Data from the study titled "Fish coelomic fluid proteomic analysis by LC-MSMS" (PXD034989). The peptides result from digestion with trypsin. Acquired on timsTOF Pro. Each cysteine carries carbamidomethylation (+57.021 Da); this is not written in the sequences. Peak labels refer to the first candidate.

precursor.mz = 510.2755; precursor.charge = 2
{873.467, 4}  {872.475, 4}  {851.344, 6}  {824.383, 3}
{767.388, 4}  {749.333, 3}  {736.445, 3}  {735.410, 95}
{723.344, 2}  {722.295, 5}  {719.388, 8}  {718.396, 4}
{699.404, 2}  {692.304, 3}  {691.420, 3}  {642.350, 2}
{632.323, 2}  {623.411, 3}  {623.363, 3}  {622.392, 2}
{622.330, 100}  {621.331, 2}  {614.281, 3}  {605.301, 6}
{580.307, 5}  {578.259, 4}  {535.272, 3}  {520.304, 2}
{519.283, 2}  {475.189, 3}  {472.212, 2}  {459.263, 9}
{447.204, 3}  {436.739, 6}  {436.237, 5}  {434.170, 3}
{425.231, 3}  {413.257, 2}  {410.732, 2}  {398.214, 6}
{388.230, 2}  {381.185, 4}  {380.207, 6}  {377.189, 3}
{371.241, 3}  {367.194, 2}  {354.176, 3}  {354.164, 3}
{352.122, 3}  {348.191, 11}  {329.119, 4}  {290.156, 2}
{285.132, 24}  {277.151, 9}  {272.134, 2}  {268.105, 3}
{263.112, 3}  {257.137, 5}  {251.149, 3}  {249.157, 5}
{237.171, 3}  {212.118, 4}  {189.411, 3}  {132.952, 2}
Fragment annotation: 388.230 is y3, 459.263 is y4, 622.330 is y5, 735.410 is y6, 872.475 is y7, 436.739 is y7(2+), 285.132 is b2, 398.214 is b3, 632.323 is b5, 272.134 is y2-NH3, 605.301 is y5-NH3, 718.396 is y6-NH3, 380.207 is b3-H2O, 257.137 is a2, 249.157 is int(IY-CO), 251.149 is int(HI), 277.151 is int(IY), 348.191 is int(IYA)
Proposed sequence: FHIYAVNR
Posterior probability: 99%
Molecular formula: C48H70N14O11
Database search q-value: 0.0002
Order taken from the database: V6-R8